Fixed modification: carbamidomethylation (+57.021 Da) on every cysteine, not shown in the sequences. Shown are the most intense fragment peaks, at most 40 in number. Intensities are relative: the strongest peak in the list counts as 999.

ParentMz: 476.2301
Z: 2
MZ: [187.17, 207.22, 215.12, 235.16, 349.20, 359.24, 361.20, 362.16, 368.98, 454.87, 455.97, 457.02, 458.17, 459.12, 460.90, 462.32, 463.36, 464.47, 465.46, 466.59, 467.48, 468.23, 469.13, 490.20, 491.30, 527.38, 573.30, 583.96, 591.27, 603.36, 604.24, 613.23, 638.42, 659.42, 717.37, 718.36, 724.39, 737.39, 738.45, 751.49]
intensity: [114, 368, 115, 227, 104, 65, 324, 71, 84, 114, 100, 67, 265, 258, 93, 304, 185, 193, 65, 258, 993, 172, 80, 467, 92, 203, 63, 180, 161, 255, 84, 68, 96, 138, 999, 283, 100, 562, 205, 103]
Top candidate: SFNLEGER
Probability: 95%
Alternatives: none found
Calculated monoisotopic mass: 950.4458 Da
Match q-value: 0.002
Observed mass: 950.446 Da
Marked peaks: 207.22 = a2, 235.16 = b2, 349.20 = b3, 359.24 = y6++, 361.20 = y3, 362.16 = y3 iso1, 462.32 = b4, 467.48 = p-H2O++, 490.20 = y4, 491.30 = y4 iso1, 573.30 = b5-H2O, 591.27 = b5, 603.36 = y5, 604.24 = y5 iso1, 717.37 = y6, 718.36 = y6 iso1

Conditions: Sample source (organism): Ceratopteris richardii. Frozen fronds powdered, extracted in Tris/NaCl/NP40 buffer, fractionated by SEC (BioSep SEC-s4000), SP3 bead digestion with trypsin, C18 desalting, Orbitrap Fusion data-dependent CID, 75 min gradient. Conditions of this sample: run type: fraction series; material: frond extract; extract: native extract, size exclusion chromatography. Cleaved with trypsin. The mass spectrometer was Orbitrap Fusion. Fragment masses are of low resolution, good to about 0.5 m/z.